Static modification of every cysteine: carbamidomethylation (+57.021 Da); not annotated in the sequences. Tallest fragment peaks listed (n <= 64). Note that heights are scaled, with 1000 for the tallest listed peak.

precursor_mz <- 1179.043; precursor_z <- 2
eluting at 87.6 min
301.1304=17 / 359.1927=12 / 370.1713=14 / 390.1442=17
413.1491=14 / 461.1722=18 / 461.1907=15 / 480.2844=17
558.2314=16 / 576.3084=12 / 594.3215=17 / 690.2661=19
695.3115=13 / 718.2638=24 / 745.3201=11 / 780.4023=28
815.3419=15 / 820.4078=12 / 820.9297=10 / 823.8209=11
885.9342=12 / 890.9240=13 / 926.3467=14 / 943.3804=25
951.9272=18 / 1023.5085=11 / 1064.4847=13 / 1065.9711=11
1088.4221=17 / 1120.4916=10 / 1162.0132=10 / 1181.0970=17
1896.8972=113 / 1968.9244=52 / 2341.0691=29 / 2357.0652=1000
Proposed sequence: TQCAPCPQGSFTELWNYIGK
Est. probability: 0.90
Share of listed intensity explained: 78%; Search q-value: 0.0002; Order not fixed by the main ion series: T1-Q2, P7-Q8, G9-L14, Y17-K20
Annotated peaks: 390.1442 [b3], 480.2844 [y4], 558.2314 [b5], 594.3215 [y5], 690.2661 [a6], 718.2638 [b6], 780.4023 [y6], 820.4078 [y14++], 926.3467 [b8-NH3], 943.3804 [b8], 1064.4847 [y18++], 1896.8972 [y16], 2357.0652 [precursor]

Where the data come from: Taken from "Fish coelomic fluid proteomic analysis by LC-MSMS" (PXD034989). Digest: trypsin. Spectra were acquired on timsTOF Pro.